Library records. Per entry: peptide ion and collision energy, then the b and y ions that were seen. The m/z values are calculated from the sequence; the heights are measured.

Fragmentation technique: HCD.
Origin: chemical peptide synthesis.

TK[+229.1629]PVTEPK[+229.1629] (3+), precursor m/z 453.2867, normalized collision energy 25
473.328;100 y2
459.313;93 b2
703.419;37 y4
450.274;33 y6^2
237.168;31 y2^2
602.371;12 y3
376.276;11 y1
443.266;9 b6^2
655.434;8 b4
378.744;7 b5^2
885.524;7 b6
328.221;5 b4^2
278.686;4 b3^2
756.482;3 b5
802.487;3 y5
899.540;1 y6

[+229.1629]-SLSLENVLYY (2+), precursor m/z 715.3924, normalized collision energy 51
517.318;100 b3
759.445;77 b5
630.402;48 b4
873.488;37 b6
430.286;34 b2
317.202;33 b1
182.081;4 y1
345.145;2 y2
972.556;1 b7

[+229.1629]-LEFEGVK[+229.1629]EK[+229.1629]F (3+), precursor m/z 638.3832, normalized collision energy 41
472.297;100 b2
805.429;74 b5
343.254;68 b1
523.344;56 y2
748.408;53 b4
583.371;50 y6^2
1009.645;44 y4
652.387;42 y3
785.948;42 y9^2
721.426;40 y8^2
619.365;39 b3
904.498;37 b6
505.326;22 y4^2
631.381;17 b7^2
647.892;17 y7^2
695.903;17 b8^2
1165.734;15 y6
1294.777;11 y7
166.086;5 y1

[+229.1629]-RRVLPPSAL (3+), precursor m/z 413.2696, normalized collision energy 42
132.102;100 y1
426.292;46 b5^2
271.690;37 b2^2
474.819;37 b6^2
377.766;32 b4^2
518.335;23 b7^2
321.224;18 b3^2
203.139;17 y2
386.271;10 b1
542.372;6 b2
641.441;4 b3
754.525;4 b4

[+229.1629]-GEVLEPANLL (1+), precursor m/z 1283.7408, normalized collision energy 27
757.429;100 b5
1152.646;21 b9
628.387;19 b4
1039.562;14 b8
515.303;11 b3
527.319;11 y5
925.519;10 b7
416.234;5 b2
854.482;3 b6
656.361;2 y6

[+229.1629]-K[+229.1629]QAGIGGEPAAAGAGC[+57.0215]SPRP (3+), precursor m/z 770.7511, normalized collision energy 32
600.361;100 b8^2
1111.531;38 y12
684.406;32 b10^2
801.367;31 y8
719.925;28 b11^2
872.404;23 y9
556.269;21 y12^2
478.818;19 b5^2
648.887;19 b9^2
1199.715;19 b8
943.441;18 y10
535.840;15 b7^2
755.443;15 b12^2
422.276;11 b4^2
507.329;9 b6^2
673.309;9 y6
1014.479;9 y11
744.346;7 y7
783.954;7 b13^2
393.766;6 b3^2
1354.617;6 y15
456.257;5 y4
819.472;5 b14^2
358.247;4 b2^2
369.224;4 y3
956.629;4 b5
847.983;3 b15^2
294.218;2 b1^2
587.428;2 b1
616.287;2 y5
786.524;2 b3
843.545;2 b4
971.514;2 b17^2
1013.651;2 b6
1070.672;2 b7
715.487;1 b2

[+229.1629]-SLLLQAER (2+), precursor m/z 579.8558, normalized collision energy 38
175.119;100 y1
543.370;92 b3
656.454;57 b4
430.286;37 b2
784.513;34 b5
317.202;29 b1
855.550;17 b6
616.341;16 y5
984.593;16 b7
729.425;15 y6
842.509;14 y7
503.257;10 y4
375.199;7 y3
304.162;5 y2

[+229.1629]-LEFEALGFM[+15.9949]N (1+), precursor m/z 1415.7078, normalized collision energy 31
819.445;100 b5
748.408;77 b4
932.529;72 b6
989.551;58 b7
1136.619;40 b8
472.297;26 b2
619.365;18 b3
343.254;12 b1
1283.654;6 b9
280.096;3 y2
597.270;3 y5

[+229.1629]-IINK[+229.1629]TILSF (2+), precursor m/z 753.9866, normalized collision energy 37
571.389;100 b6^2
514.847;87 b5^2
627.931;68 b7^2
343.254;38 b1
671.447;31 b8^2
456.338;19 b2
464.323;19 b4^2
1164.719;17 y8
570.381;12 b3
1051.635;12 y7
937.592;6 y6
253.118;5 y2
1028.687;4 b5
166.086;3 y1
1141.771;3 b6
927.639;2 b4

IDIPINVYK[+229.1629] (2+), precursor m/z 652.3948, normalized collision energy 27
481.797;100 y6^2
539.339;47 y2
752.450;29 y4
538.339;21 y7^2
962.587;20 y6
376.276;17 y1
229.118;9 b2
439.255;7 b4
342.202;5 b3
865.534;5 y5
765.451;4 b7
552.339;3 b5
666.382;2 b6
433.271;1 y5^2

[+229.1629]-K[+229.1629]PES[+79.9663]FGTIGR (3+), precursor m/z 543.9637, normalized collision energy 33
294.218;100 b1^2
407.265;29 b3^2
650.362;23 y6
175.119;20 y1
587.428;15 b1
503.294;14 y5
522.232;9 y9^2
490.765;7 b4^2
232.140;6 y2
345.224;5 y3
446.272;4 y4
728.386;4 b9^2
1043.456;4 y9
342.744;3 b2^2
592.810;2 b6^2
643.333;2 b7^2
817.360;2 y7

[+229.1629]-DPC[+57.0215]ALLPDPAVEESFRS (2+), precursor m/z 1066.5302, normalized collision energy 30
1021.495;100 y9
1111.566;57 b8
345.197;53 b1
899.486;35 b6
1233.575;25 y11
786.402;23 b5
673.318;9 b4
1787.863;8 y16
625.294;6 y5
1014.009;6 b16^2
1346.659;6 y12
496.251;5 y4
602.281;4 b3
894.435;3 y16^2
1459.743;3 y13
754.337;2 y6
1136.522;1 y10
1279.655;1 b10
1530.780;1 y14

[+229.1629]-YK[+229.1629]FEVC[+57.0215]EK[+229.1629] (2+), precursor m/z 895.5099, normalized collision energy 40
1026.602;100 b4
376.276;76 y1
750.491;72 b2
665.349;57 y3
1040.528;43 y6
393.234;41 b1
764.417;36 y4
897.560;35 b3
505.318;31 y2
1125.671;30 b5
893.460;27 y5
1414.744;16 b7
1285.702;12 b6
699.397;10 y7^2
513.805;9 b4^2
1397.786;9 y7
707.876;5 b7^2
563.339;4 b5^2
643.354;3 b6^2

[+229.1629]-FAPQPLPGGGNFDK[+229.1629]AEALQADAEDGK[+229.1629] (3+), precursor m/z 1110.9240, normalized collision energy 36
448.276;100 b2
433.297;93 y2
1224.624;75 y20^2
377.239;64 b1
673.387;61 b4
902.496;44 y13^2
748.404;42 y5
883.524;42 b6
1329.692;36 y22^2
934.468;23 y7
1442.248;20 y24^2
1246.648;18 y10
548.324;17 y3
863.431;17 y6
1062.526;17 y8
1078.581;15 b17^2
1175.611;15 y9
1043.062;14 b16^2
376.276;13 y1
1292.184;10 b21^2
1449.737;10 b24^2
1527.779;10 b13
1375.690;9 y11
1446.727;9 y12
677.367;8 y4
1135.123;8 b18^2
1147.587;8 y18^2
545.328;7 b3
1199.152;7 b19^2
770.440;6 b5
943.022;6 b14^2
978.541;5 b15^2
1033.544;5 y15^2
1176.098;5 y19^2
1281.166;5 y21^2
1412.752;5 b12
960.010;4 y14^2
1803.985;4 y13
1037.598;3 b8
1234.671;3 b20^2
1265.684;3 b11
1119.076;2 y17^2
1327.703;2 b22^2
1392.224;2 b23^2